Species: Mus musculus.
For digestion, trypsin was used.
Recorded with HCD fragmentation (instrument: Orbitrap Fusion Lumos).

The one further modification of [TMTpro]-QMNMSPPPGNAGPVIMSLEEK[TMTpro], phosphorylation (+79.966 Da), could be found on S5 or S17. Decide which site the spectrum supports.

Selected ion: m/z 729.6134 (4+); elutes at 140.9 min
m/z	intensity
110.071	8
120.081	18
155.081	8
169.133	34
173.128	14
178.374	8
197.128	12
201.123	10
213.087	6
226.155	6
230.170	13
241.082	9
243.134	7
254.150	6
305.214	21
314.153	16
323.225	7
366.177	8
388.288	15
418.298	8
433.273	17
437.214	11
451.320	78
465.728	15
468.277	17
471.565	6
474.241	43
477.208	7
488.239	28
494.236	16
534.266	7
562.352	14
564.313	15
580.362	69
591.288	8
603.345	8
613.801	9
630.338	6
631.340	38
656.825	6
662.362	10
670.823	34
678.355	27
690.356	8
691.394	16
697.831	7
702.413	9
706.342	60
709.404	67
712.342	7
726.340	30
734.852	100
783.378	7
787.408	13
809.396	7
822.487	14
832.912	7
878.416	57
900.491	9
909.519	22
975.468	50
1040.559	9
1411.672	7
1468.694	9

S5 fits y5 at 909.519 and y6 at 1040.559; the alternative, S17, fails to. The site is S5, and the peptide is written [TMTpro]-QMNMS[Phospho]PPPGNAGPVIMSLEEK[TMTpro].

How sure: 99%
Peak annotations: 451.320 (y1) | 580.362 (y2) | 709.404 (y3) | 822.487 (y4) | 909.519 (y5) | 1040.559 (y6) | 433.273 (b1) | 564.313 (b2) | 678.355 (b3) | 809.396 (b4) | 562.352 (y2-H2O) | 691.394 (y3-H2O) | 878.416 (b5-H3PO4) | 975.468 (b6-H3PO4) | 1411.672 (b11-H3PO4) | 1468.694 (b12-H3PO4) | 254.150 (int(GPV)) | 366.177 (int(PPGN)) | 437.214 (int(PPGNA)) | 494.236 (int(PPGNAG)) | 534.266 (int(PPPGNA)) | 305.214 (intact tag)